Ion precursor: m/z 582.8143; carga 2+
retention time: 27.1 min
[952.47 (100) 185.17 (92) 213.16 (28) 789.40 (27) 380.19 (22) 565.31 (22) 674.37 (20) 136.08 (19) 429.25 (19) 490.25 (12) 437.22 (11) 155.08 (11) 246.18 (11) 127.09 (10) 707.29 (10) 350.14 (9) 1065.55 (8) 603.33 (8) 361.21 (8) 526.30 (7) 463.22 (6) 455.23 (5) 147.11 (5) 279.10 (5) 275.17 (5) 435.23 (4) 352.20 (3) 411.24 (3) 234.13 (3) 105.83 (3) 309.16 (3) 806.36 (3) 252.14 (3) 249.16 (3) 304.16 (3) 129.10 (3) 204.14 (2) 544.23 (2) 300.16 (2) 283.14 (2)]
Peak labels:
ion	m/z
y8	952.47
a2	185.17
b2	213.16
y7	789.40
y6	674.37
imm(Y)	136.08
y4	490.25
y2	246.18
YDA internal	350.14
y9	1065.55
y5	603.33
y3	361.21
IYDA internal	463.22
y1	147.11
YD internal	279.10
y1-H2O	129.10
DAI internal	300.16
Candidate: VIYDAIEDVK 99%
Formula: C53H85N11O18
Share of listed intensity explained: 69%
Bond coverage: 9 of 9
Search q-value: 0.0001
Order taken from the database: none

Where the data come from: The biological source of the sample is Desulfofundulus sp. TPOSR. Conditions of this sample: strain: TPOSR (DSM 110707); genome: GCF_011393055.1; material: cells; treatment: lactate (20 mM) as electron donor; time: mid-exponential phase. For digestion, trypsin was used. Spectra were recorded on Orbitrap Exploris 480 using HCD fragmentation.